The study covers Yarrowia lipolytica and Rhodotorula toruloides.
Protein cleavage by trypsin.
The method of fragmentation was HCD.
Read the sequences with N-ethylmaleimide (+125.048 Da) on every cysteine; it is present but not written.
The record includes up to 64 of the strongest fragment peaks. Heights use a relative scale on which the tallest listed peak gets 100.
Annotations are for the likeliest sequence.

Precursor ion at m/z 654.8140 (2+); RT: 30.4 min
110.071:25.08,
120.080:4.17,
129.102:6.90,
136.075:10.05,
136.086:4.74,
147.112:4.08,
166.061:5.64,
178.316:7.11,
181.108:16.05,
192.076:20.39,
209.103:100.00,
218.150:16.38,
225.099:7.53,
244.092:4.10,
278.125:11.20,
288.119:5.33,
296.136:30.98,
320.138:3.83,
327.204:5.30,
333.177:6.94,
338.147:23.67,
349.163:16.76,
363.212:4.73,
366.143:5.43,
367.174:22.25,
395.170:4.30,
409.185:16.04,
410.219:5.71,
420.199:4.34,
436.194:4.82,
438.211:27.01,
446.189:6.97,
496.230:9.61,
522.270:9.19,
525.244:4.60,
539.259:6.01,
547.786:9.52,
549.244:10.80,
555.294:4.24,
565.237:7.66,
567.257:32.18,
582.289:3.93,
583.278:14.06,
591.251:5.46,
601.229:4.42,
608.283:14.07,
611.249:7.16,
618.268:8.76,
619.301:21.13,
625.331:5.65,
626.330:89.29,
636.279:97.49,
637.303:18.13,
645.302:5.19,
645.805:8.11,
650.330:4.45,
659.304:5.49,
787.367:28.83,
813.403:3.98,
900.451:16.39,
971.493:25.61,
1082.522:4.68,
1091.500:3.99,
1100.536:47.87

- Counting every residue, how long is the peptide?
  It has 12 residues.

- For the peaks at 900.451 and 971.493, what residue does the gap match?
  The gap is 71.042, which matches alanine (A), residue mass 71.037.

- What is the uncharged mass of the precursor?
  Computed: 1307.613 Da. Method: (m/z − 1.00728) × 2.

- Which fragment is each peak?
  147.112 = y_1; 218.150 = y_2; 333.177 = y_3; 659.304 = y_5; 787.367 = y_7; 900.451 = y_8; 971.493 = y_9; 1100.536 = y_10; 619.301 = y_11²⁺; 209.103 = b_2; 338.147 = b_3; 409.185 = b_4; 522.270 = b_5; 650.330 = b_7; 813.403 = b_8; 1091.500 = b_10; 129.102 = y_1-H2O; 1082.522 = y_10-H2O; 320.138 = b_3-H2O; 181.108 = a_2; 645.805 = precursor-H2O²⁺; 110.071 = immonium H; 136.075 = immonium Y

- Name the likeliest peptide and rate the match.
  #1 AHEAIGAYYDAK	firm, 99%

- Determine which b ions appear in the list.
  b2, b3, b4, b5, b7, b8 and b10.

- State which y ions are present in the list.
  y1, y2, y3, y5, y7, y8, y9, y10 and y11.